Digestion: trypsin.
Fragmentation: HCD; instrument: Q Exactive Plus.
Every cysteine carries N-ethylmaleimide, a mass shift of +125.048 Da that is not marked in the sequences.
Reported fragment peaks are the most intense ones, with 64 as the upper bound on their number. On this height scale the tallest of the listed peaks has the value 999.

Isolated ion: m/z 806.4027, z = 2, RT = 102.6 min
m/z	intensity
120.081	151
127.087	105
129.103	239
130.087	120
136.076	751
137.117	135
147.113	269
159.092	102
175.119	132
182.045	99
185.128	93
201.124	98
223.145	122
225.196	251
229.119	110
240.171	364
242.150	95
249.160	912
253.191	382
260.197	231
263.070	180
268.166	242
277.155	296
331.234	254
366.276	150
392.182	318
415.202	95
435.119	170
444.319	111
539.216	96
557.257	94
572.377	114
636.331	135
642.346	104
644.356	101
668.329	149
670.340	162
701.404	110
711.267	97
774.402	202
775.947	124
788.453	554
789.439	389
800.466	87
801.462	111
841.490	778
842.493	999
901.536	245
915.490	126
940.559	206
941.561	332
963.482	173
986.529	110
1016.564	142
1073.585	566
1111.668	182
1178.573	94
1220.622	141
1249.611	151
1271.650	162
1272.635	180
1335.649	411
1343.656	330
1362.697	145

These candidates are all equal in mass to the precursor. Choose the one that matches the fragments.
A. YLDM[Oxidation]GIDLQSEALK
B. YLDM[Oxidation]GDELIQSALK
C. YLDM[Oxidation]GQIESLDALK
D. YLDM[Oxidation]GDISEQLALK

Candidate D, YLDM[Oxidation]GDISEQLALK.

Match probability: 0.99
Assigned peaks:
129.103	y1-H2O
130.087	y1-NH3
136.076	immonium Y
147.113	y1
249.160	a2
260.197	y2
277.155	b2
331.234	y3
392.182	b3
435.119	internal DM[Oxidation]GD
444.319	y4
539.216	b4
572.377	y5
636.331	y12-CH4SO 2+
668.329	y12 2+
711.267	b6
774.402	parent-CH4SO 2+
788.453	y7
901.536	y8
1016.564	y9
1073.585	y10
1220.622	y11
1271.650	y12-CH4SO
1335.649	y12